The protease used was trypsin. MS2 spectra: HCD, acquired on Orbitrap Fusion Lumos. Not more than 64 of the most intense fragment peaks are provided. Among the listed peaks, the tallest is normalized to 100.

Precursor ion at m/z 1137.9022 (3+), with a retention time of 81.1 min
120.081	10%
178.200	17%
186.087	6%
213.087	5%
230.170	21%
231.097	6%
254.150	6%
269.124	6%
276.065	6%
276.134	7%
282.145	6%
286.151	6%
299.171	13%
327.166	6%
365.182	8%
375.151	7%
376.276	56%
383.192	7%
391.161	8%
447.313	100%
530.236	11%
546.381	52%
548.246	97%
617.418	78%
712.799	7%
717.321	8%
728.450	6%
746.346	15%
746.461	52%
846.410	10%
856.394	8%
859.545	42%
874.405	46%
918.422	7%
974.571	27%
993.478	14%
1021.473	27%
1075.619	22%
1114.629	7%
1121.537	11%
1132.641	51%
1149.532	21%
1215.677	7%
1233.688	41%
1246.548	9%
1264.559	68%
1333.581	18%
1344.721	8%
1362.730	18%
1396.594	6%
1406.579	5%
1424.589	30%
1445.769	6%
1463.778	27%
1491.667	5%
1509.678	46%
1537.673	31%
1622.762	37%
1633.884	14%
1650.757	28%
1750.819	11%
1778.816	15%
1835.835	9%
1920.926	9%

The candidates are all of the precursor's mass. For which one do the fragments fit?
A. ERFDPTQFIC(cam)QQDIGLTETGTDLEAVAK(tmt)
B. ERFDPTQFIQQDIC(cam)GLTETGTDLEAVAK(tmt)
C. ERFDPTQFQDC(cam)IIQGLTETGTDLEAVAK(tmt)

Option C.

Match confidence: 99%
Fragment annotation: 447.313 = y2, 548.246 = b4, 617.418 = y4, 1264.559 = b10, 376.276 = y1, 746.461 = y5, 546.381 = y3, 1132.641 = y9, 1509.678 = a12, 874.405 = b7, 859.545 = y6, 1233.688 = y10, 1622.762 = a13, 1537.673 = b12, 1424.589 = b11, 1650.757 = b13, 1463.778 = y12, 974.571 = y7, 1021.473 = b8, 1075.619 = y8, 1149.532 = b9, 230.170 = intact tag, 1362.730 = y11, 746.346 = b6, 1778.816 = b14, 993.478 = a8, 1633.884 = y14, 299.171 = internal IQG, 1121.537 = a9, 530.236 = b4-H2O, 1750.819 = a14, 120.081 = imm(F), 846.410 = a7, 1246.548 = b10-H2O, 1835.835 = b15, 856.394 = b7-H2O, 391.161 = internal FQD, 1344.721 = y11-H2O, 717.321 = internal PTQFQD, 918.422 = b15^2, 712.799 = b11^2, 276.134 = internal QF, 375.151 = internal TGTD, 1114.629 = y9-H2O, 1215.677 = y10-H2O, 231.097 = internal TE, 286.151 = b2, 269.124 = b2-NH3, 1445.769 = y12-H2O, 728.450 = y5-H2O, 276.065 = internal DC(cam), 1396.594 = a11, 327.166 = internal PTQ, 186.087 = internal QG, 1406.579 = b11-H2O, 213.087 = internal DP